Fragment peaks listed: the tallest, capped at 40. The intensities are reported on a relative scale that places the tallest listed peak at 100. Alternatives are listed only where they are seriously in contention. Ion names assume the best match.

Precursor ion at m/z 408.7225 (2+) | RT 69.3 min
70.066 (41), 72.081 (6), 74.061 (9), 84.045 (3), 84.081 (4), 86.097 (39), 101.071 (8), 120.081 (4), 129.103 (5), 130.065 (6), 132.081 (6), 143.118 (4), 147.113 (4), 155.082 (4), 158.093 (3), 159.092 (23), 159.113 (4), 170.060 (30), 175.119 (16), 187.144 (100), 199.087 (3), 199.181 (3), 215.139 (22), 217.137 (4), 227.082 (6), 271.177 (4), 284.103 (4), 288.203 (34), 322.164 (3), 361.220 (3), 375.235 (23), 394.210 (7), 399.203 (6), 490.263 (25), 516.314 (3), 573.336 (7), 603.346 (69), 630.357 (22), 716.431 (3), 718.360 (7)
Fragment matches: y1 +R (175.119); y2 +L (288.203); y4 +LD (516.314); y5 +G (573.336); y6 +G (630.357); y1-NH3 (158.093); y2-NH3 (271.177); Imm-L/I (86.097); Imm-W (159.092)
Top hit: WGGLDLR (almost certain, 99%)
PTMs: none
Error: +1.8 ppm
Cleavages seen: 5 of 6
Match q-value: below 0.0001
Protein: Splicing factor, arginine/serine-rich 19 (SCAF1, Q9H7N4)
Protein positions: 477-483
Residues whose order the peaks leave open: L4-D5

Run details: The biological source of the sample is Homo sapiens. enzyme=trypsin. The instrument was Q Exactive HF, and the fragmentation method was HCD.